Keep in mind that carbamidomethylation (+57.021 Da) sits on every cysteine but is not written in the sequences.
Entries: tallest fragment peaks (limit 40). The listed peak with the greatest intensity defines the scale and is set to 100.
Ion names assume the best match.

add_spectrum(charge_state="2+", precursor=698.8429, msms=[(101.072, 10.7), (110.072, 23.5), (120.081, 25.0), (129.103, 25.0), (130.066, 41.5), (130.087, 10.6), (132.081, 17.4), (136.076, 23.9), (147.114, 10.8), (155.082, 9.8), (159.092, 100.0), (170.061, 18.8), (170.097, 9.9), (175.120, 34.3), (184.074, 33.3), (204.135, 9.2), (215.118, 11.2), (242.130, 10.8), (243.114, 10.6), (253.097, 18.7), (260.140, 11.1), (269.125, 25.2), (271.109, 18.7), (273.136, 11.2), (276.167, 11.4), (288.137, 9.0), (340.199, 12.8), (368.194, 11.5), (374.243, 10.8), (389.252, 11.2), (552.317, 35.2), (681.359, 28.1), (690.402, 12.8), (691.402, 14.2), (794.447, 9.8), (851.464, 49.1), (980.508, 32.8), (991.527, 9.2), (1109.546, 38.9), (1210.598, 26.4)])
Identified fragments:
175.120 → y(1) +R
276.167 → y(2) +T
389.252 → y(3) +L
552.317 → y(4) +Y
681.359 → y(5) +E
794.447 → y(6) +L
851.464 → y(7) +G
980.508 → y(8) +E
1109.546 → y(9) +E
1210.598 → y(10) +T
288.137 → b(2) +WT
260.140 → a(2)
136.076 → immonium Y
159.092 → immonium W
Ranked matches:
- WTEEGLEYLTR, 0.99
Modifications: none
Theoretical neutral mass: 1395.6670 Da
Precursor error: +3.0 ppm
Intensity explained: 50%
Protein's organism: Neurospora crassa
Measured neutral mass: 1395.671 Da
Residues whose order the peaks leave open: none

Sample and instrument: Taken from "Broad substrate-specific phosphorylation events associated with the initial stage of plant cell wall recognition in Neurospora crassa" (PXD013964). Sample: Neurospora crassa. The sample: strain: FGSC 2489; genotype: wild type; medium: Vogel's salts, pre-grown on 2% sucrose; treatment: D-xylose; dose: 2 mM; time: 2 minute. Proteolytic enzyme: trypsin. Run on Q Exactive.